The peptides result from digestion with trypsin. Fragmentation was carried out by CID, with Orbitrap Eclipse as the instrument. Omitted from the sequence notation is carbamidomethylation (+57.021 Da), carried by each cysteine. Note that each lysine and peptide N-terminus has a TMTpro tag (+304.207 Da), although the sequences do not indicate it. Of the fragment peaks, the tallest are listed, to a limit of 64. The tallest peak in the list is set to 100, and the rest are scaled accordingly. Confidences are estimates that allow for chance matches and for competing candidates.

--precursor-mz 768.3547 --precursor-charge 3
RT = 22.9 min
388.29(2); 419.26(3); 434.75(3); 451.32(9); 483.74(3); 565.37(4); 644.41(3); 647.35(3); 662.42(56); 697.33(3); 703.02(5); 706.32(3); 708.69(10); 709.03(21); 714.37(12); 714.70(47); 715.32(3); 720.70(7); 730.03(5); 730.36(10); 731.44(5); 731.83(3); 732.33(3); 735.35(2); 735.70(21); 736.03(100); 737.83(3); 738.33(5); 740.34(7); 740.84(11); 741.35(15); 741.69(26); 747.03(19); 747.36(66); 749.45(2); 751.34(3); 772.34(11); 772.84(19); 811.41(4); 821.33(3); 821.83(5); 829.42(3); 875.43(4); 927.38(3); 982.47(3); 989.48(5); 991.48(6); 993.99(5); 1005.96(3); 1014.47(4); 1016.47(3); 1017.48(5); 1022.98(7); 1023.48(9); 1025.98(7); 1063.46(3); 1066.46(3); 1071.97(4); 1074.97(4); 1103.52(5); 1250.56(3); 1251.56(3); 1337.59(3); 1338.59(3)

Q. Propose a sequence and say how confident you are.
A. {"NNNNNNNM(ox)SHS(ph)PNK": "almost certain"}

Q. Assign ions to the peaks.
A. y1 (451.32) | y2 (565.37) | y3 (662.42) | y4 (829.42) | y5^2+ (483.74) | b1 (419.26) | b3 (647.35) | b5 (875.43) | b6 (989.48) | b7 (1103.52) | b8 (1250.56) | b9 (1337.59) | b10^2+ (737.83) | b11^2+ (821.33) | y3-H2O (644.41) | y4-H3PO4 (731.44) | y4-H2O (811.41) | y5-H3PO4^2+ (434.75) | b11-H3PO4^2+ (772.34) | precursor-H3PO4^3+ (735.70) | precursor-CH4SO^3+ (747.03) | b10^2+ M+1 (738.33) | b11-H3PO4^2+ M+1 (772.84) | b11^2+ M+1 (821.83) | b8 M+1 (1251.56) | b9 M+1 (1338.59)

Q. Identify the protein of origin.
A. ADP-ribosylation factor GTPase-activating protein, putative (PF3D7_0526200.1, C0H4G3), residues 369 to 382 (not unique: other genes encoding it, 1).

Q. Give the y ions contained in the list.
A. y1, y2, y3, y4 and y5.

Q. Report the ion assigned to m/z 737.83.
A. At m/z 737.83 the ion is b10^2+, which denotes the first 10 residues (NNNNNNNMSH), charge 2+.